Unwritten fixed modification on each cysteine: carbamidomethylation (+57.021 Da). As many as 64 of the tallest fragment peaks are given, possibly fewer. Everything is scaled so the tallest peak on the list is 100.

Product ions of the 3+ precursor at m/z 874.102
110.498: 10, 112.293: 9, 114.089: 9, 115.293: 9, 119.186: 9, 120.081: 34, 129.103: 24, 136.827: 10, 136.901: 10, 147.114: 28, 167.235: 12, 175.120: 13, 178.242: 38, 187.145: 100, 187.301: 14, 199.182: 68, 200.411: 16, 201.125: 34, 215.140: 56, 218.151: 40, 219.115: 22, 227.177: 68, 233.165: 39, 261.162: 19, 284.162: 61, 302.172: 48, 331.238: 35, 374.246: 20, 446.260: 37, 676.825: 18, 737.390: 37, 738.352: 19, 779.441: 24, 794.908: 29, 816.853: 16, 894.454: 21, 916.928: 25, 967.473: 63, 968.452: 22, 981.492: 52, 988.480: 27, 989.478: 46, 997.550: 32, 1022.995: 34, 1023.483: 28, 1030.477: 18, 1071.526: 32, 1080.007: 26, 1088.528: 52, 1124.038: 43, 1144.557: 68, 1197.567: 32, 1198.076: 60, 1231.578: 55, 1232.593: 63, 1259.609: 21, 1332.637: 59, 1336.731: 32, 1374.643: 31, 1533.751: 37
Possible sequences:
1. LLFANQTEDDILCRQELDDLAK (confidence 99%)
Molecular formula: C112H182N30O40S
Calculated monoisotopic mass: 2619.2850 Da
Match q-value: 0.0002
Protein: NADH-cytochrome b5 reductase (hpo-19, O16521)
Location: 214-235
Protein's organism: Caenorhabditis elegans
Observed mass: 2619.284 Da
Fragment ions: 147.114 = y1 +K; 218.151 = y2 +A; 331.238 = y3 +L; 446.260 = y4 +D; 737.390 = y12^2; 794.908 = y13^2 +D; 916.928 = y15^2 +ED; 967.473 = y16^2 +T; 1088.528 = y18^2 +NQ; 1124.038 = y19^2 +A; 1197.567 = y20^2 +F; 227.177 = b2 +LL; 374.246 = b3 +F; 1533.751 = b13; 129.103 = y1-H2O; 201.125 = y2-NH3; 1022.995 = y17-NH3^2; 1080.007 = y18-NH3^2; 199.182 = a2; 120.081 = imm. F; 1198.076 = y20^2 M+1
Likely interfering peptide: TISLTSYSDDFSVALK, charge 2, m/z 873.94; its peaks: 215.140 = b2; 302.172 = b3; 981.492 = y9; 1144.557 = y10; 1332.637 = y12

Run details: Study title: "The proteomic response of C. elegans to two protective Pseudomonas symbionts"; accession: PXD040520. The sample was prepared from Caenorhabditis elegans. Recorded for this sample: material: whole body; genotype: wild type; treatment: Pseudomonas lurida MYb11; time: 12 h post L4 (young adult); medium: peptone-free medium plates. Digested with trypsin. Instrument: Orbitrap Fusion Lumos (fragmentation by HCD).